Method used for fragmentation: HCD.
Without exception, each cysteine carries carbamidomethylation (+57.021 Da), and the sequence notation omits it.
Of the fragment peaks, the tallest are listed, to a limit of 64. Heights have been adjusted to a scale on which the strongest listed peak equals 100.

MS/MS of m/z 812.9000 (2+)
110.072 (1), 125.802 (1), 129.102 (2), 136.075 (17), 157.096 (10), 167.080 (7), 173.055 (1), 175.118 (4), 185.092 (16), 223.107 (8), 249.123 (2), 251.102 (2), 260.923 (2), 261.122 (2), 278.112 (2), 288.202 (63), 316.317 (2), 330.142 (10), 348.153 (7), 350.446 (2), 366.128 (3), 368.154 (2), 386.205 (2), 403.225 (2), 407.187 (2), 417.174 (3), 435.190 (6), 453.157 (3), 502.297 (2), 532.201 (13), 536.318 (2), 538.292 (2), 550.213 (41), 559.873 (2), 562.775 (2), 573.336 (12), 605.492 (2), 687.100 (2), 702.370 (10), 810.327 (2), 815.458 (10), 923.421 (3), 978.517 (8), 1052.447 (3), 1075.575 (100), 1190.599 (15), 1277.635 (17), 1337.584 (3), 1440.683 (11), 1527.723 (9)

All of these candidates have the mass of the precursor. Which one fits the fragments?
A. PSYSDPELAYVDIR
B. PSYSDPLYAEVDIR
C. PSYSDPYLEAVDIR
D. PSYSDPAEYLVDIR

Answer: C (PSYSDPYLEAVDIR). Ion types: b and y; matched: 16 for A, 18 for B, 22 for C and 16 for D.

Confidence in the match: 90%
Annotated peaks: y1 at 175.118; y2 at 288.202; y3 at 403.225; y4 at 502.297; y5 at 573.336; y6 at 702.370; y7 at 815.458; y8 at 978.517; y9 at 1075.575; y9^2 at 538.292; y10 at 1190.599; y11 at 1277.635; y12 at 1440.683; y13 at 1527.723; b2 at 185.092; b3 at 348.153; b4 at 435.190; b5 at 550.213; b7 at 810.327; b8 at 923.421; b9 at 1052.447; b12 at 1337.584; y3-17 at 386.205; b2-18 at 167.080; b3-18 at 330.142; b4-18 at 417.174; b5-18 at 532.201; a2 at 157.096; int. SY-28 at 223.107; int. SY at 251.102; int. PY at 261.122; int. YSD at 366.128; int. SYSD at 453.157; imm Y at 136.075